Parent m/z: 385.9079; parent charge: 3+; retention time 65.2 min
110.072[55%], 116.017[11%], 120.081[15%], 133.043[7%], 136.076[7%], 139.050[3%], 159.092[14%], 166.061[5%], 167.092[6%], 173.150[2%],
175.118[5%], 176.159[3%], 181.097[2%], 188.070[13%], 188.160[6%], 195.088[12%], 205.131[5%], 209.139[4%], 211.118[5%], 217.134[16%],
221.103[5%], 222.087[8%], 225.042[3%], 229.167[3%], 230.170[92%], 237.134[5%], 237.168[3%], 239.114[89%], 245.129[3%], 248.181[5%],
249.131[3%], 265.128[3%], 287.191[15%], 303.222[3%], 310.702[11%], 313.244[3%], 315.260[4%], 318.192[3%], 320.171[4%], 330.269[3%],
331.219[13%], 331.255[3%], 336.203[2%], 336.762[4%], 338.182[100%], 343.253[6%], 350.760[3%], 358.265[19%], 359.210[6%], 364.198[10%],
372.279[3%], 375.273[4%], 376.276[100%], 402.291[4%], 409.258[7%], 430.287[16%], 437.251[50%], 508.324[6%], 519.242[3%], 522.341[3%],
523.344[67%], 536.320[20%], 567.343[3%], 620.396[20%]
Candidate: THVVVPFK(tmt) 0.99
Calculated monoisotopic mass: 1154.7015 Da
Intensity explained: 74%
Cleavages seen: 6 of 7
From protein: Amyloid beta precursor like protein 2 (APLP2, A0A8C0M5I6)
Protein positions: 125-132
Taxon: Canis lupus
Fragment matches: 376.276 (y(1)), 523.344 (y(2)), 620.396 (y(3)), 310.702 (y(3)++), 239.114 (b(2)), 338.182 (b(3)), 437.251 (b(4)), 536.320 (b(5)), 358.265 (y(1)-H2O), 221.103 (b(2)-H2O), 320.171 (b(3)-H2O), 211.118 (a(2)), 409.258 (a(4)), 508.324 (a(5)), 209.139 (int HV-CO), 217.134 (int PF-CO), 237.134 (int HV), 245.129 (int PF), 336.203 (int HVV), 110.072 (imm H), 120.081 (imm F), 230.170 (intact tag)

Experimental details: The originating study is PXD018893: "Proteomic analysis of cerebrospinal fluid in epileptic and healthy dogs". The sample analysed here came from Canis lupus familiaris. Sample details: material: cerebrospinal fluid. Proteolytic enzyme: trypsin. MS instrument: Q Exactive Plus.